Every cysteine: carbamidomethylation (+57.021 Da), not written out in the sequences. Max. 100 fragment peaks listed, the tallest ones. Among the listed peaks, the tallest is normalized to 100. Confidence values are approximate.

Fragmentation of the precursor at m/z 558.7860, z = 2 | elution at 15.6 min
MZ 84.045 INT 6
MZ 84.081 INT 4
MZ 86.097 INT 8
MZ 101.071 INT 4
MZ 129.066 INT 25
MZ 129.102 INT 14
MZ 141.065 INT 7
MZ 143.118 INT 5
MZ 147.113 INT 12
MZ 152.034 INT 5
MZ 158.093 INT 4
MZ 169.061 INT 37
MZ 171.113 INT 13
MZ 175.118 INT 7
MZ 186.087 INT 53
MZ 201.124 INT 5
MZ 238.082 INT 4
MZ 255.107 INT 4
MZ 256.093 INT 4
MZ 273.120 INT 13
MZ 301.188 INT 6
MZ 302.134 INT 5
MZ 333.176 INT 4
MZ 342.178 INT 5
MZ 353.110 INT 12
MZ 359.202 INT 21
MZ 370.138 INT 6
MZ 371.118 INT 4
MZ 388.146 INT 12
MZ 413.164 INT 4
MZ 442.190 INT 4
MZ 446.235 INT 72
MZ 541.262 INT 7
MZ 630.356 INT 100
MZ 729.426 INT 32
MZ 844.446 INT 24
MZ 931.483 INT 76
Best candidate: GQSDVAISPSR, probability 0.99
Modifications: none
Error: +0.3 ppm
Bond coverage: 7 of 10
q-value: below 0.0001
From protein: Tudor domain-containing protein (NEZAVI_LOCUS7669, A0A9P0H9R6)
Location: 283-293
Protein's organism: Nezara viridula
Precursor neutral mass: 1115.557 Da
Stretches of unproven order: G1-Q2, A6-I7, P9-S10
Interpreted peaks:
y1	175.118
y3	359.202
y4	446.235
y6	630.356
y7	729.426
y8	844.446
y9	931.483
b2	186.087
b3	273.120
b4	388.146
y3-17	342.178
b2-17	169.061
b3-18	255.107
b3-17	256.093
b4-18	370.138
b4-17	371.118
a2	158.093
int VA-28	143.118
int VA	171.113
int IS	201.124
int SDV	302.134
imm(Q-17)	84.045
imm(L/I)	86.097
imm(Q)	101.071

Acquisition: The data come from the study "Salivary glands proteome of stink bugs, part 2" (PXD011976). The origin of the sample is Nezara viridula. Sample details: material: salivary glands; sex and stage: mature female; extract: soluble protein extract, trypsin digest. Enzyme used for proteolysis: trypsin. Measured on Q Exactive Plus.